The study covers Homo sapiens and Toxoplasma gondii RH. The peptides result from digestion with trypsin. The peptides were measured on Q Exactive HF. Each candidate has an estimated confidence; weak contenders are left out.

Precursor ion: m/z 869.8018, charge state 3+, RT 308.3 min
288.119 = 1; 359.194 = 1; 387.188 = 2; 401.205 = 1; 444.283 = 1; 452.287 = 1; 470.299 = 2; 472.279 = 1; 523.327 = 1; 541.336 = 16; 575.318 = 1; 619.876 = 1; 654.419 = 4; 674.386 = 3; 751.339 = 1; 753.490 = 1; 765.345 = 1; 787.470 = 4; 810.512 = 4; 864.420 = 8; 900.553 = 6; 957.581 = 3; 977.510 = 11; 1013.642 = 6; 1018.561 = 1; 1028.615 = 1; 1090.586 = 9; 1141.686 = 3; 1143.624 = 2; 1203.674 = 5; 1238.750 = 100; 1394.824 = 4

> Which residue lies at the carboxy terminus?
K = lysine.

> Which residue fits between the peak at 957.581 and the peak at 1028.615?
The spacing of 71.034 matches alanine (A), whose residue mass is 71.037.

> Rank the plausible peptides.
VDTHPSNIILLTC[Carbamidomethyl]DAFGVLPPLSK - high

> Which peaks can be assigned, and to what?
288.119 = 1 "n/a"; 359.194 = 1 "n/a"; 387.188 = 2 "n/a"; 401.205 = 1 "n/a"; 444.283 = 1 "y4+"; 452.287 = 1 "n/a"; 470.299 = 2 "n/a"; 472.279 = 1 "n/a"; 523.327 = 1 "y5-H2O+"; 541.336 = 16 "y5+"; 575.318 = 1 "n/a"; 619.876 = 1 "n/a"; 654.419 = 4 "y6+"; 674.386 = 3 "n/a"; 751.339 = 1 "b7+"; 753.490 = 1 "y7+"; 765.345 = 1 "n/a"; 787.470 = 4 "n/a"; 810.512 = 4 "y8+"; 864.420 = 8 "b8+"; 900.553 = 6 "n/a"; 957.581 = 3 "y9+"; 977.510 = 11 "b9+"; 1013.642 = 6 "n/a"; 1018.561 = 1 "n/a"; 1028.615 = 1 "y10+"; 1090.586 = 9 "b10+"; 1141.686 = 3 "n/a"; 1143.624 = 2 "n/a"; 1203.674 = 5 "b11+"; 1238.750 = 100 "n/a"; 1394.824 = 4 "n/a"
Apparently also in the isolation window: ITEGVPQLLIVLTADR, charge 2, m/z 869.51; its peaks: b4+ 401.21, y5+ 575.32, y6+ 674.39, y7+ 787.47, y8+ 900.55, y9+ 1013.64, y11+ 1238.75